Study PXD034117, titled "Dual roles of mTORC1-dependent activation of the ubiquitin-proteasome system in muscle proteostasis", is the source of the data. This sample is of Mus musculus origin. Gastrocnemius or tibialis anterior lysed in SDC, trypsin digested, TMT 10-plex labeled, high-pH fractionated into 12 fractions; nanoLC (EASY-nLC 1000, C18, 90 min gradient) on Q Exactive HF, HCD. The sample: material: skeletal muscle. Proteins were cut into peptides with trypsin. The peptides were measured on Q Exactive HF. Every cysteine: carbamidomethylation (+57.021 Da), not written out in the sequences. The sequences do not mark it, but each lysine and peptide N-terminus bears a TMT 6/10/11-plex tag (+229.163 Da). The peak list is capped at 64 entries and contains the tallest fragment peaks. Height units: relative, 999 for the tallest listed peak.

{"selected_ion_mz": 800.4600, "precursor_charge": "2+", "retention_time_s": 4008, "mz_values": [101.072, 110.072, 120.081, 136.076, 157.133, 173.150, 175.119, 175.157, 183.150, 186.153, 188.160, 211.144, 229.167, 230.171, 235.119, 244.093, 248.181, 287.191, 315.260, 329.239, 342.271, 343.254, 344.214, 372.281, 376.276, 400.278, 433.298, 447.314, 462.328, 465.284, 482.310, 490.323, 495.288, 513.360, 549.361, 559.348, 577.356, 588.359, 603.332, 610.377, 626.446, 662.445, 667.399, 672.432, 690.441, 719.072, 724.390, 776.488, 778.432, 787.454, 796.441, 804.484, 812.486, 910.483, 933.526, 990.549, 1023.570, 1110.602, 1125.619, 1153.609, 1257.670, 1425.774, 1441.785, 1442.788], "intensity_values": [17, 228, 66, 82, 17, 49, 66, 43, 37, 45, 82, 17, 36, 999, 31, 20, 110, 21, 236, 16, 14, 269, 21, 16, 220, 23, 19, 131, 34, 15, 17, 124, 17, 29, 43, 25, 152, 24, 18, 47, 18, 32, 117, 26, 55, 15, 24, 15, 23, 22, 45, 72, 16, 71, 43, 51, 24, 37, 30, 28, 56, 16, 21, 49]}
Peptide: IFSLNEGYAK
Chance of being right: 90%
Modifications: only the fixed ones; Precursor mass error: -1.2 ppm; Share of listed intensity explained: 73%; Cleavages seen: 9 of 9; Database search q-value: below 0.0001; Species: Mus musculus; Observed mass: 1598.905 Da; Order not shown by the fragments: none
Fragment matches:
120.081  F immonium
136.076  Y immonium
230.171  whole tag
244.093  int NE
315.260  a1
343.254  b1
376.276  y1
447.314  y2
462.328  a2
490.323  b2
549.361  a3
559.348  b3-H2O
577.356  b3
610.377  y3
662.445  a4
667.399  y4
672.432  b4-H2O
690.441  b4
776.488  a5
778.432  y5-H2O
787.454  b5-NH3
796.441  y5
804.484  b5
910.483  y6
933.526  b6
990.549  b7
1023.570  y7
1110.602  y8
1125.619  a8
1153.609  b8
1257.670  y9